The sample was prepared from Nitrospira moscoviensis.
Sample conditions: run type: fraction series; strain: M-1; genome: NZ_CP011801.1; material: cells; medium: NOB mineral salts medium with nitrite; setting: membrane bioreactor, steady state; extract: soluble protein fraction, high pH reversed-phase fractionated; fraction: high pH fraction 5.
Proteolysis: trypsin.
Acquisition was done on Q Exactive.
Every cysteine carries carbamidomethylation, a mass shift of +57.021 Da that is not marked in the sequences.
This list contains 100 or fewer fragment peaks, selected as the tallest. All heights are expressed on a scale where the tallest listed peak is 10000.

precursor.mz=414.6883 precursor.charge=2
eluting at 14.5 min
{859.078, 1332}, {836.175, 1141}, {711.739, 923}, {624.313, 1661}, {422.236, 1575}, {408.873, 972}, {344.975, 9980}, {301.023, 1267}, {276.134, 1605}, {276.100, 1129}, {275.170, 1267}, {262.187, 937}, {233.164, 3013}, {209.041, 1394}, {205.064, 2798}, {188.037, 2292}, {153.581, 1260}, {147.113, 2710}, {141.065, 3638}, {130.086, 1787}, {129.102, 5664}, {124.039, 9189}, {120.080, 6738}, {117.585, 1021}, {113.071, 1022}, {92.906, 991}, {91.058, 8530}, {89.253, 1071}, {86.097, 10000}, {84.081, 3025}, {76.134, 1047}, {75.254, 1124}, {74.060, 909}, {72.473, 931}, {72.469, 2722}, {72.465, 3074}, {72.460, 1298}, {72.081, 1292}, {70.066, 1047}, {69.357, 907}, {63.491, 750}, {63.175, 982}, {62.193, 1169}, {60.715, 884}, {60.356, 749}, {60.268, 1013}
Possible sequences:
* GM[+15.9949]AMFQK, 99%
Calculated monoisotopic mass: 827.3670 Da; Share of listed intensity explained: 29%; Bond coverage: 5 of 6; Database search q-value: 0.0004; From protein: Iron-sulfur cluster carrier protein (mrp, A0A0K2GD16); Protein's organism: Nitrospira moscoviensis; Neutral mass: 827.362 Da
Fragment ions: 84.081 is imm(K-NH3), 120.080 is imm(F), 129.102 is y1-H2O, 130.086 is y1-NH3, 141.065 is b2-CH4SO, 147.113 is y1, 205.064 is b2, 275.170 is y2, 276.100 is b3, 422.236 is y3, 624.313 is y5